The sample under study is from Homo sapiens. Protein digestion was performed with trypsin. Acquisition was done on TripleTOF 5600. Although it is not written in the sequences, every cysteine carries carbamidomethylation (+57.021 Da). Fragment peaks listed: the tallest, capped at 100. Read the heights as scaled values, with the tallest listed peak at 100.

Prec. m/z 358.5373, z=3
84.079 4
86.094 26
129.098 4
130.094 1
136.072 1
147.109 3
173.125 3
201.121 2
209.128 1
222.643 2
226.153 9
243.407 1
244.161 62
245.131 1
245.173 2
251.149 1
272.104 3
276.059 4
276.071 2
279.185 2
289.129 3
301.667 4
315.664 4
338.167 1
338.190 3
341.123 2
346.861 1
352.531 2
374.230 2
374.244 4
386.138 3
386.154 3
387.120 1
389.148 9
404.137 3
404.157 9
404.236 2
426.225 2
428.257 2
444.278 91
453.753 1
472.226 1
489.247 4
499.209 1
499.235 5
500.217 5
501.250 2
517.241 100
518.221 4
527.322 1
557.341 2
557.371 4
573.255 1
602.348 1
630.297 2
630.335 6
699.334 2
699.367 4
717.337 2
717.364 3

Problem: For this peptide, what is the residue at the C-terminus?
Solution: That is lysine (K).

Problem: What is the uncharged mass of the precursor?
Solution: The calculation (m/z − 1.00728) × 3 returns 1072.590 Da.

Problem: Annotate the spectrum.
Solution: 517.24 (b4), 444.28 (y4), 244.16 (y2), 86.09 (immonium L/I), 404.16 (b3), 389.15 (internal CDL), 226.15 (y2-H2O), 630.34 (b5), 499.24 (b4-H2O), 500.22 (b4-NH3), 557.37 (y5), 84.08 (immonium K-NH3), 489.25 (a4), 315.66 (b5^2), 717.36 (b6), 289.13 (b2), 173.13 (internal IS-CO), 147.11 (y1), 272.10 (b2-NH3), 386.15 (b3-H2O), 222.64 (y4^2), 201.12 (internal IS), 352.53 (p-H2O^3), 699.33 (b6-H2O), 279.19 (y5^2)

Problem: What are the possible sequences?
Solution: KCDLISIPK, probability 0.99

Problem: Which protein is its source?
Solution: Coronin-1C (CORO1C, Q9ULV4), residues 419 to 427.

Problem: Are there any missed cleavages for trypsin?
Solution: Yes: after K1 (1 in all).

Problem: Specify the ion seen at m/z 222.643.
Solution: You are looking at y4^2 at m/z 222.643, which corresponds to the last 4 residues (SIPK), charge 2+.